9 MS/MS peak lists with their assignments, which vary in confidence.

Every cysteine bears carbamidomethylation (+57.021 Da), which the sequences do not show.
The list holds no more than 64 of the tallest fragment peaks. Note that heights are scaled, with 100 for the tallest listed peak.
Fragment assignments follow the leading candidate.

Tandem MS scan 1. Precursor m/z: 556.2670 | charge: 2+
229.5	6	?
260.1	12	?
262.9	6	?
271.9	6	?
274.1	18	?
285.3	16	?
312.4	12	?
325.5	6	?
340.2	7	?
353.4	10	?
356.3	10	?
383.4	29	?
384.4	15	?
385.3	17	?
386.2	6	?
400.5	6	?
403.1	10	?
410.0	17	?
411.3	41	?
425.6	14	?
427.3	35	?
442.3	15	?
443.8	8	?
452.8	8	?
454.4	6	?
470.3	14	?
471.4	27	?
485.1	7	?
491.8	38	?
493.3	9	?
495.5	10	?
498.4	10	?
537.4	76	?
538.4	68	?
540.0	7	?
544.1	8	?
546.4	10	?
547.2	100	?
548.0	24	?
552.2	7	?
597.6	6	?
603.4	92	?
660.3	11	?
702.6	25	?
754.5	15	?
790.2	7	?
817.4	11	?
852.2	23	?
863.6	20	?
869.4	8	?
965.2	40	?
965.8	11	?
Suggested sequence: unidentified

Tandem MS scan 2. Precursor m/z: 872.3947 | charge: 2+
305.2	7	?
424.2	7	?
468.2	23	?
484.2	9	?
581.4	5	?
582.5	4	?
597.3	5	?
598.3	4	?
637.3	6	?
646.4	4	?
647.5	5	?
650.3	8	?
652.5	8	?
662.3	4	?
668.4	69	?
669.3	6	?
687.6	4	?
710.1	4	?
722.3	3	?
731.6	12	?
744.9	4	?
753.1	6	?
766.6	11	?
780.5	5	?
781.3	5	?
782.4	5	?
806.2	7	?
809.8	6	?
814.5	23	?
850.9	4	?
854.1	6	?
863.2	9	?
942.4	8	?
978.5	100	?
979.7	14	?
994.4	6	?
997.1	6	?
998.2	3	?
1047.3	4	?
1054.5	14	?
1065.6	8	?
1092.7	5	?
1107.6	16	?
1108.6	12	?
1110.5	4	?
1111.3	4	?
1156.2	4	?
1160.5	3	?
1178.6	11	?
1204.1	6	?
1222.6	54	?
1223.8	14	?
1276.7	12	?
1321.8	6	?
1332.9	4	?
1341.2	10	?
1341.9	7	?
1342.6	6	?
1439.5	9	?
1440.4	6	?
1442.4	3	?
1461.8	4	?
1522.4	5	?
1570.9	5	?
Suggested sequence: unassigned

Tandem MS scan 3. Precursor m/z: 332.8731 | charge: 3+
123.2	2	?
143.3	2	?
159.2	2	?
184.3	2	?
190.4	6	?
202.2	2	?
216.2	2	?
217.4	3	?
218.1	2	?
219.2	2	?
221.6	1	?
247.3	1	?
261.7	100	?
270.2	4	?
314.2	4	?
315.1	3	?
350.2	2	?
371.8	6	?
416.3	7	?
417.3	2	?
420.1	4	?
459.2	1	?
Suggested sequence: unidentified

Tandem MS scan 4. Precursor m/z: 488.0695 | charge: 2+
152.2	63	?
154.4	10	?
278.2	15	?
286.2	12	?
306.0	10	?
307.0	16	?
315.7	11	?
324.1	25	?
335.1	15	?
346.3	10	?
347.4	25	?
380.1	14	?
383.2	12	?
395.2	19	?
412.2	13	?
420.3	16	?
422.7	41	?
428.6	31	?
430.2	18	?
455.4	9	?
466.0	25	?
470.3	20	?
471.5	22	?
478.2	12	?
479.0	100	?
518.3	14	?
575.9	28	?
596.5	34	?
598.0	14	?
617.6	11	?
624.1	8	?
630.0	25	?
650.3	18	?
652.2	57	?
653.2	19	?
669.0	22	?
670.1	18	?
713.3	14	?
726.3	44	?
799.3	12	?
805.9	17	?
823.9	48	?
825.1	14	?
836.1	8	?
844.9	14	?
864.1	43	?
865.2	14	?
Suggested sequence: none found

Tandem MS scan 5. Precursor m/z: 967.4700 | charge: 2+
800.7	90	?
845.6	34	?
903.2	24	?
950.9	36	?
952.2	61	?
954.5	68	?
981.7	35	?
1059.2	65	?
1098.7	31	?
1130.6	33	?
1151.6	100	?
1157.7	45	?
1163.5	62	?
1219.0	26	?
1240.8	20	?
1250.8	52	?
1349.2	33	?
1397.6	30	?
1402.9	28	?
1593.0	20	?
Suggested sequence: unknown

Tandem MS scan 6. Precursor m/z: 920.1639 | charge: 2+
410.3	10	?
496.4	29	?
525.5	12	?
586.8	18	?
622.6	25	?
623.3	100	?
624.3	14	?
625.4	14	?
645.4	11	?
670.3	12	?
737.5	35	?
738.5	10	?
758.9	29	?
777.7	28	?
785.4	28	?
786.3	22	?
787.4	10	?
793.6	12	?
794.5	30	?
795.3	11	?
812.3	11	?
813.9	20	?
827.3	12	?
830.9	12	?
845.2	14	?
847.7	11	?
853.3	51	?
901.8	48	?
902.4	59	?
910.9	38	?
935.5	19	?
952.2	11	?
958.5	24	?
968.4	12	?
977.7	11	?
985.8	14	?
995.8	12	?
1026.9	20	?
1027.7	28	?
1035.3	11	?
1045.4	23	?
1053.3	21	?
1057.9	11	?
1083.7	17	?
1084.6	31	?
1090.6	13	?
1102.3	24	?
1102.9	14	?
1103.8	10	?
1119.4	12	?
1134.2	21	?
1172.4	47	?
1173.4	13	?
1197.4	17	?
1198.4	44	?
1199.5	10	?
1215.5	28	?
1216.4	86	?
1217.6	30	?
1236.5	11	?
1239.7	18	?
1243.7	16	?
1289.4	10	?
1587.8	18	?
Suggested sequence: unidentified

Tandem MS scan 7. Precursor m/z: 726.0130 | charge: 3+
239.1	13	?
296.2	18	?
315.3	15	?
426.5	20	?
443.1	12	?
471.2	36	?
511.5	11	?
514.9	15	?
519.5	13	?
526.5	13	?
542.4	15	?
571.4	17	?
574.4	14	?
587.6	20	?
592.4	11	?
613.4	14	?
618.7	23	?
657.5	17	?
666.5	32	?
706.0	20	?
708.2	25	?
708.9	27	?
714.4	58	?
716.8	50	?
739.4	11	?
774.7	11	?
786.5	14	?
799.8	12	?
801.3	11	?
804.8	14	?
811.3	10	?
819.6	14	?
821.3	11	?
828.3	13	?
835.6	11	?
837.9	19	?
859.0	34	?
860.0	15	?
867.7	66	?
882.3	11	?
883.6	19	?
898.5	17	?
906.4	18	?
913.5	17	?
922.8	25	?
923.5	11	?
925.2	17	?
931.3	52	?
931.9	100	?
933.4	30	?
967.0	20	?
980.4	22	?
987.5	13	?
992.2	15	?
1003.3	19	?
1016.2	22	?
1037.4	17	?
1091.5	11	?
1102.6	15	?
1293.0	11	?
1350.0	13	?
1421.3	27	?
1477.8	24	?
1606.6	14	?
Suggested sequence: unassigned

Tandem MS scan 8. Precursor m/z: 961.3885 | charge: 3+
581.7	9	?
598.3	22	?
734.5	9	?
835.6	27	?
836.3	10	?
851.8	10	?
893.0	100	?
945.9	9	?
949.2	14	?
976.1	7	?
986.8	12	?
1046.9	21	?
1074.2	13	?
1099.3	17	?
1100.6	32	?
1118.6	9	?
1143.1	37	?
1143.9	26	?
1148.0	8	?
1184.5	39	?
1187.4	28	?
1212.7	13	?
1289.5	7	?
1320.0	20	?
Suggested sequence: unassigned

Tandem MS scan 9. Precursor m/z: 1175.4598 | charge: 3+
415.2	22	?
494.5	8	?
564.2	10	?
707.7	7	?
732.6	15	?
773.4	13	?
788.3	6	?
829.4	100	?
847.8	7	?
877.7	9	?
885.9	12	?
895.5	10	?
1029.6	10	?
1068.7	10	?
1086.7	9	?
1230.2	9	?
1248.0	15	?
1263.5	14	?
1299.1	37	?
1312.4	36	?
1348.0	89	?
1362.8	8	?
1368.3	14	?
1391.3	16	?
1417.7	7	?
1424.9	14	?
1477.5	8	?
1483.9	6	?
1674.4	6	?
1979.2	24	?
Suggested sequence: unidentified

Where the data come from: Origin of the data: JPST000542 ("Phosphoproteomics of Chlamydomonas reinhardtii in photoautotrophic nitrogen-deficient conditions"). The study asks which phosphorylation events depend on the kinase TAR1 in Chlamydomonas reinhardtii under photoautotrophic nitrogen-deficient conditions with air containing 5% CO2. Wild type, the tar1-1 mutant and a third line (C1, probably a complemented line) were sampled at 0, 0.5 and 6 h, with four replicates each, for phosphoproteomics. The proteins were cleaved with trypsin. Acquired on LTQ Orbitrap. Low-resolution MS/MS; allow 0.5 m/z on fragment masses.